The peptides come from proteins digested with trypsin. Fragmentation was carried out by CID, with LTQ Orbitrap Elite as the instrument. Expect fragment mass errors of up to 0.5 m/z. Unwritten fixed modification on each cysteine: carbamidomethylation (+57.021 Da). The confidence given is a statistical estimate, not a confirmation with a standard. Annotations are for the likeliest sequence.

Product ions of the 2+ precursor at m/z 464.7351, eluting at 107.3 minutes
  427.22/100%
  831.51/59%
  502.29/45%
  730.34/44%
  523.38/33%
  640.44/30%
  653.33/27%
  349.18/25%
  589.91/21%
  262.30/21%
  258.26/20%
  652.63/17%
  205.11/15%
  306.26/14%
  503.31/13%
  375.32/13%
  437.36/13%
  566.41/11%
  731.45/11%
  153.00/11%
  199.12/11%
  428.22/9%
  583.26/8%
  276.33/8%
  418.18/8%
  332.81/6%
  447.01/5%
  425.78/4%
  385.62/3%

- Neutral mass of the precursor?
  Computed: 927.456 Da. Method: (m/z − 1.00728) × 2.

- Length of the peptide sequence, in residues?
  It contains 8 residues.

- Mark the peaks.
  y2: 276.33
y4: 502.29
y6: 730.34
y7: 831.51
b2: 199.12
b4: 427.22
b6: 653.33
y2-H2O: 258.26
b4 13C: 428.22
y4 13C: 503.31
y6 13C: 731.45

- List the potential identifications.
  PTLDPEEK
Estimated confidence: secure

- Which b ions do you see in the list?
  b2, b4 and b6.

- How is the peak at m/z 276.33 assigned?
  m/z 276.33: y2, the last 2 residues (EK), charge 1+.